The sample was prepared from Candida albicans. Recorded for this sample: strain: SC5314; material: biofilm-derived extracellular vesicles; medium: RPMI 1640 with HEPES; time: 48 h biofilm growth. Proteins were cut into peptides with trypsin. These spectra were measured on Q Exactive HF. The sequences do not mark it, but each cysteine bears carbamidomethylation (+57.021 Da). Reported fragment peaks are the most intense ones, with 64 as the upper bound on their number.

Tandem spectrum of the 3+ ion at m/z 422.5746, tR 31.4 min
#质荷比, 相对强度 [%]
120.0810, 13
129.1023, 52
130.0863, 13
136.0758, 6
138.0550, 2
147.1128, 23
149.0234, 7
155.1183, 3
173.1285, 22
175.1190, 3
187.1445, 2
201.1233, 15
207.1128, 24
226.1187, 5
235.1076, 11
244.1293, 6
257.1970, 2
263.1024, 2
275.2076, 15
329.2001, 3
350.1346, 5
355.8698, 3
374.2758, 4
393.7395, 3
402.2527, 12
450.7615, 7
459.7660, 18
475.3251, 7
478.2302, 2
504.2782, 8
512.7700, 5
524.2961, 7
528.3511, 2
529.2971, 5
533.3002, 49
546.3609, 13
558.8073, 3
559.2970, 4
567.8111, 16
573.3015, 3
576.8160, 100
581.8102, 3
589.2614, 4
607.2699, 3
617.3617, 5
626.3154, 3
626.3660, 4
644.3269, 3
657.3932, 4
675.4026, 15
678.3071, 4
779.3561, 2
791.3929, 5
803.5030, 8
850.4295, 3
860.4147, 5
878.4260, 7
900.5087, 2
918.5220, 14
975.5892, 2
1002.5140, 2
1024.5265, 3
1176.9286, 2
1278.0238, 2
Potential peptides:
1. LSFDKEATVKK, 99%
Elemental formula: C57H96N14O18; Monoisotopic mass: 1264.7027 Da; Intensity explained: 82%; Protein's organism: Candida albicans; Neutral mass: 1264.702 Da; Residues the ladder does not order: none
Annotated peaks: 147.1128 -> y1+, 275.2076 -> y2+, 374.2758 -> y3+, 475.3251 -> y4+, 546.3609 -> y5+, 675.4026 -> y6+, 803.5030 -> y7+, 402.2527 -> y7++, 918.5220 -> y8+, 459.7660 -> y8++, 533.3002 -> y9++, 355.8698 -> y9+++, 576.8160 -> y10++, 201.1233 -> b2+, 791.3929 -> b7+, 129.1023 -> y1-H2O+, 130.0863 -> y1-NH3+, 257.1970 -> y2-H2O+, 528.3511 -> y5-H2O+, 657.3932 -> y6-H2O+, 329.2001 -> y6-H2O++, 393.7395 -> y7-NH3++, 900.5087 -> y8-H2O+, 450.7615 -> y8-H2O++, 524.2961 -> y9-H2O++, 567.8111 -> y10-H2O++, 573.3015 -> b5-H2O+, 173.1285 -> a2+, 207.1128 -> int(SF-CO), 235.1076 -> int(SF), 244.1293 -> int(DK), 263.1024 -> int(FD), 350.1346 -> int(SFD), 478.2302 -> int(SFDK), 120.0810 -> imm(F)